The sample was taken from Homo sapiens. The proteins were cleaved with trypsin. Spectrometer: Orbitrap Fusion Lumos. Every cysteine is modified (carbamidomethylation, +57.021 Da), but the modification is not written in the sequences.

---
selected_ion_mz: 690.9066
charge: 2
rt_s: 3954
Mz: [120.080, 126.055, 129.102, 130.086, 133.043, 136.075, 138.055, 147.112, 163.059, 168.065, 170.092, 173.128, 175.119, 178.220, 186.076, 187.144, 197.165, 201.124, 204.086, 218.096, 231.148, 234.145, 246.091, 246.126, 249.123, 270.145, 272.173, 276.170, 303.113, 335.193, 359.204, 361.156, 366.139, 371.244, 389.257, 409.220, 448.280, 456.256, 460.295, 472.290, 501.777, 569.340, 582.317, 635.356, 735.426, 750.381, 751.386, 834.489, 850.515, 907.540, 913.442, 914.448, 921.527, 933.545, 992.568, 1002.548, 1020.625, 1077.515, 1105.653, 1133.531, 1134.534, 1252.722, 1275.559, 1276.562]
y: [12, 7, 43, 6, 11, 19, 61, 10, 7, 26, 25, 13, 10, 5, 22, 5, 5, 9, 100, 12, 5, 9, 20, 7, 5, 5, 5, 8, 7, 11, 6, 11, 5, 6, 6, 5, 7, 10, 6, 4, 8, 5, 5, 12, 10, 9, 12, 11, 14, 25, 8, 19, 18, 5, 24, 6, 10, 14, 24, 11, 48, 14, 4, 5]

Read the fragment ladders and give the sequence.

Precursor (2+) at m/z 690.9066: neutral mass 1379.799 Da.

y series, C-terminal residue first, counted from water plus a proton (19.018):
y1 147.112: +128.094 = K
y2 234.145: +87.033 = S
y3 335.193: +101.048 = T
y4 448.280: +113.087 = L/I
y? 735.426: +287.146 = possibly M + R, or T + W
y? 834.489: +99.063 = V
y? 921.527: +87.038 = S
y? 992.568: +71.041 = A
y? 1105.653: +113.085 = L/I
y? 1252.722: +147.069 = F
Between the last y ion and the whole peptide (MH+): 128.08 = K

From a start of one proton (1.007), the b ions read from the N-terminal end:
b2 276.170: +275.163 = possibly F + K
b3 389.257: +113.087 = L/I
b4 460.295: +71.038 = A
b? 933.545: +473.250 = residues not identified by this step

These singly charged ions give only part of the sequence: KFLASV(287.146 Da)LTSK. L is written for L/I.

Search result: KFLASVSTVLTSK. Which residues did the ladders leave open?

- STV: calculated 287.148, observed 287.146
Calculated mass 1379.802 Da; observed 1379.799 Da.

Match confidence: 99%
Peak assignments:
- y1, 147.11
- y2, 234.15
- y3, 335.19
- y4, 448.28
- y7, 735.43
- y8, 834.49
- y9, 921.53
- y10, 992.57
- y11, 1105.65
- y12, 1252.72
- b2, 276.17
- b3, 389.26
- b4, 460.30
- b9, 933.55
- y1-18, 129.10
- y1-17, 130.09
- b3-18, 371.24
- b8-17^2, 409.22
- imm(F), 120.08